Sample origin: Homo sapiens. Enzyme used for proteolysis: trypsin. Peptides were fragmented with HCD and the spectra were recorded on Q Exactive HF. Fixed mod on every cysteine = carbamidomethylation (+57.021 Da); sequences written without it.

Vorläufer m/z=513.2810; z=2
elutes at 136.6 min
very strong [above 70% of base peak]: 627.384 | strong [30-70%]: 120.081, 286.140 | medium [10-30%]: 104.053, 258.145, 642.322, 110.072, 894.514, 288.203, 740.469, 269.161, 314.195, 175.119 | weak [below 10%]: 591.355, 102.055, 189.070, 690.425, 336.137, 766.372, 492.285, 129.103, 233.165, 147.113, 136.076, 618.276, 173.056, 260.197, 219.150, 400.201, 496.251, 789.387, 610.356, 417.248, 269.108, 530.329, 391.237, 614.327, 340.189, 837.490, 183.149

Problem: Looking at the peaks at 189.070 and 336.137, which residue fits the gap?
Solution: Subtraction gives 147.067, which matches the residue mass of phenylalanine (F) (147.068).

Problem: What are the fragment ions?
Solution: y1+ (147.113), y2+ (260.197), y3+ (391.237), y4+ (492.285), y5+ (591.355), y6+ (690.425), y7+ (837.490), y8+ (894.514), b2+ (189.070), b3+ (336.137), b7+ (766.372), y1-H2O+ (129.103), imm. M (104.053), imm. F (120.081)

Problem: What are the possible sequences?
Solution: {"MGFVVTMLK": "99%"}
Probable co-eluting peptide: DGLIPLEIR, 2+, precursor 513.30. Ions: b2+ (173.056), y1+ (175.119), b3+ (286.140), y2+ (288.203), y3+ (417.248), y4+ (530.329), y5+ (627.384), y6+ (740.469)